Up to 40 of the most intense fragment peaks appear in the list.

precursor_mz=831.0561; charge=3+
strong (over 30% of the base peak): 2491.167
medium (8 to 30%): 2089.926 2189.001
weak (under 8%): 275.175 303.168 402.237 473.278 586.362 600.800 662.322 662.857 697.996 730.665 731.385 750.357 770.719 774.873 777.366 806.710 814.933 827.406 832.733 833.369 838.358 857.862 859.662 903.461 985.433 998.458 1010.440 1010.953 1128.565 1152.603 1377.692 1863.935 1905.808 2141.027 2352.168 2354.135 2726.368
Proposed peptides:
* (+26.02)-YLVALGHAYHPEEFVC(+57.02)SQC(+57.02)GK | low, 40%
Observed mass: 2490.146 Da
Explained peaks:
* 275.175 = a2
* 303.168 = b2
* 402.237 = b3
* 473.278 = b4
* 586.362 = b5
* 827.406 = b14^2
* 838.358 = y7
* 985.433 = y8
* 1377.692 = b12
* 1905.808 = y16
* 2089.926 = y18
* 2189.001 = y19
* 2491.167 = prec

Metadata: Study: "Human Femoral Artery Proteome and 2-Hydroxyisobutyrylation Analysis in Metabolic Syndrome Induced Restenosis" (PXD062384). The specimen is from Homo sapiens. The study examines how metabolic syndrome relates to restenosis after stenting in peripheral arterial disease, profiling the proteome and lysine 2-hydroxyisobutyrylation (Khib) in human femoral artery tissue. Whole-proteome and Khib-modified peptide analyses were performed on restenotic vessels from patients with and without metabolic syndrome. Digested with trypsin. Run on timsTOF Pro. Note that fragments of known charge are reported as if singly charged.